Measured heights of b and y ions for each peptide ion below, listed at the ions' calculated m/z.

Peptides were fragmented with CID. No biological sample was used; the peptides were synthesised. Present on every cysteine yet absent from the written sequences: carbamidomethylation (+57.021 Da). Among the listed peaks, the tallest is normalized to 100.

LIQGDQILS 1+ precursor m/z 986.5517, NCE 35
(355.2340,1) b3+
(412.2554,5) b4+
(460.2766,3) y4+
(527.2824,14) b5+
(632.3250,3) y6+
(655.3409,20) b6+
(760.3835,26) y7+
(768.4250,79) b7+
(873.4677,1) y8+
(881.5091,100) b8+

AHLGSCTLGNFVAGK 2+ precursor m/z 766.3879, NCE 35
(275.1714,13) y3+
(322.1874,30) b3+
(374.2398,7) y4+
(379.2088,5) b4+
(466.2408,5) b5+
(521.3082,8) y5+
(533.7711,2) y10++
(577.2872,1) y11++
(579.7717,5) b11++
(605.7979,1) y12++
(626.2715,9) b6+
(629.3058,5) b12++
(635.3511,9) y6+
(662.3399,22) y13++
(664.8244,3) b13++
(692.3726,37) y7+
(693.3351,11) b14++
(727.3192,10) b7+
(730.8694,67) y14++
(805.4567,12) y8+
(840.4033,21) b8+
(897.4247,9) b9+
(906.5043,20) y9+
(1011.4677,11) b10+
(1066.5350,22) y10+
(1153.5670,19) y11+
(1158.5360,16) b11+
(1210.5885,97) y12+
(1257.6045,35) b12+
(1323.6726,100) y13+
(1328.6416,26) b13+
(1385.6631,6) b14+

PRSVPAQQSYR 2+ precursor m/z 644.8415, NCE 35
(254.1611,26) b2+
(338.1823,3) y2+
(341.1932,11) b3+
(368.7086,4) b7++
(425.2143,16) y3+
(432.7379,3) b8++
(440.2616,24) b4+
(474.7485,1) y8++
(476.2540,6) b9++
(518.2645,1) y9++
(537.3143,7) b5+
(553.2729,7) y4+
(557.7856,4) b10++
(596.3151,23) y10++
(608.3515,27) b6+
(681.3315,6) y5+
(736.4100,20) b7+
(752.3686,3) y6+
(849.4213,100) y7+
(864.4686,16) b8+
(948.4897,24) y8+
(951.5007,9) b9+
(1035.5217,67) y9+
(1114.5640,29) b10+